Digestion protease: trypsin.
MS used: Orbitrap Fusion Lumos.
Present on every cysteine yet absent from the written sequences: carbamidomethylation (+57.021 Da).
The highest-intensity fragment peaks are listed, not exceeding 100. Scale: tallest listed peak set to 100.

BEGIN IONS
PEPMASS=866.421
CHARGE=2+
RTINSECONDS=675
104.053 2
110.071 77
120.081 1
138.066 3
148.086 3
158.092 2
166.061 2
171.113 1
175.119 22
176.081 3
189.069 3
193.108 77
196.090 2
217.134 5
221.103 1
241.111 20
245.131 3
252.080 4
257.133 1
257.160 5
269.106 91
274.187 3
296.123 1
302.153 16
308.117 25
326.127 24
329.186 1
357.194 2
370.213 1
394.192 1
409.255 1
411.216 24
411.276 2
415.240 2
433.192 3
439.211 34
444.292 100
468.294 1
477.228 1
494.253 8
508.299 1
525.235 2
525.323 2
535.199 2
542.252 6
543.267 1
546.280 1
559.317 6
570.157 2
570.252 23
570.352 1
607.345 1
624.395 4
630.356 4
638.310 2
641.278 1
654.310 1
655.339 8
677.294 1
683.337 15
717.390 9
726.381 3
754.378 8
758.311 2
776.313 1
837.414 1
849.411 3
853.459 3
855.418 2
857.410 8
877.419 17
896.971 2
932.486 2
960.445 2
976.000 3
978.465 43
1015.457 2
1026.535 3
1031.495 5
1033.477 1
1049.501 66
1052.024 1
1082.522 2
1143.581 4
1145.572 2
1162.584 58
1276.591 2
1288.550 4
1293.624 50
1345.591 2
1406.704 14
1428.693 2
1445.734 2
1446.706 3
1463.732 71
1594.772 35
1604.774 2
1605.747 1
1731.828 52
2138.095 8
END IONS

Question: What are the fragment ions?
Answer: {"y1": 175.119, "y2": 274.187, "y4": 444.292, "y5": 559.317, "y6": 630.356, "y7": 717.390, "y8": 877.419, "y9": 978.465, "y10": 1049.501, "y11": 1162.584, "y12": 1293.624, "y13": 1406.704, "y14": 1463.732, "y15": 1594.772, "b2": 269.106, "b3": 326.127, "b4": 439.211, "b5": 570.252, "b6": 683.337, "b7": 754.378, "b8": 855.418, "b9": 1015.457, "b12": 1288.550, "y1-NH3": 158.092, "y2-NH3": 257.160, "y9-H2O": 960.445, "y10-H2O": 1031.495, "y11-NH3": 1145.572, "y12-NH3": 1276.591, "y12-H2O++": 638.310, "y14-H2O": 1445.734, "y14-NH3": 1446.706, "b3-H2O": 308.117, "b8-H2O": 837.414, "a2": 241.111, "a4": 411.216, "a6": 655.339, "a7": 726.381, "p-H2O++": 857.410, "p": 1731.828, "GL internal": 171.113, "MG internal": 189.069, "LM internal": 245.131, "MGL internal": 302.153, "GLML internal": 415.240, "MGLM internal": 433.192, "immonium M": 104.053, "immonium H": 110.071}

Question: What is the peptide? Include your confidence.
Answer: HMGLMLATCSADGIVR
Assignment confidence: near certain

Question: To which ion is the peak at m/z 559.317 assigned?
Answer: m/z 559.317, ion y5, the last 5 residues (DGIVR), charge 1+.